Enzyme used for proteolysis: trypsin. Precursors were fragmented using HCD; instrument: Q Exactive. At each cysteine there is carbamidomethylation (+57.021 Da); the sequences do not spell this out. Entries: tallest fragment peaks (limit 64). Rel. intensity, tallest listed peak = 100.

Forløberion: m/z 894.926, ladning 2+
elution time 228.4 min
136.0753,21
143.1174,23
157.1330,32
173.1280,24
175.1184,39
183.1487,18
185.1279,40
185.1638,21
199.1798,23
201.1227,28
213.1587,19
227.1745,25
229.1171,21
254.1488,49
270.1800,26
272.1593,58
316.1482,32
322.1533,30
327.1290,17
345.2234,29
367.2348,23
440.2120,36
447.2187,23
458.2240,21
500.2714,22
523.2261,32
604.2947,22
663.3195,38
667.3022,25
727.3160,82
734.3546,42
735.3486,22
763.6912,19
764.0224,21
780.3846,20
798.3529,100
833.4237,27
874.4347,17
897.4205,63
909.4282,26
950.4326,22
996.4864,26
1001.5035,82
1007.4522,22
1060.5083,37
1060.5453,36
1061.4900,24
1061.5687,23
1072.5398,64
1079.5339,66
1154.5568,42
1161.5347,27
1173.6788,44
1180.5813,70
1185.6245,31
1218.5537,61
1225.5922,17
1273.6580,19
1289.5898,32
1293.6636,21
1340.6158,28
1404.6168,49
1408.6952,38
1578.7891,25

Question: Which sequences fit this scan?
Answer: ALSIDAGTYVAGFSNM(ox)R, 0.90

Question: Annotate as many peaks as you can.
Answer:
imm. Y: 136.0753
a2+: 157.1330
y1+: 175.1184
b2+: 185.1279
b3-H2O+: 254.1488
b3+: 272.1593
int. SID: 316.1482
y2+: 322.1533
b4-H2O+: 367.2348
y8-H2O++: 440.2120
b5+: 500.2714
y4+: 523.2261
y6-CH4SO+: 663.3195
y6+: 727.3160
y7-CH4SO+: 734.3546
y7+: 798.3529
y8-CH4SO+: 833.4237
b9-H2O+: 874.4347
y8+: 897.4205
y9-CH4SO+: 996.4864
y11-CH4SO+: 1154.5568
y10+: 1161.5347
y11+: 1218.5537
y12-CH4SO+: 1225.5922
y12+: 1289.5898
y13-CH4SO+: 1340.6158
y13+: 1404.6168

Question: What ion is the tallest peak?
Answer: m/z 798.3529 is due to y7+, that is, the last 7 residues (AGFSNMR), charge 1+.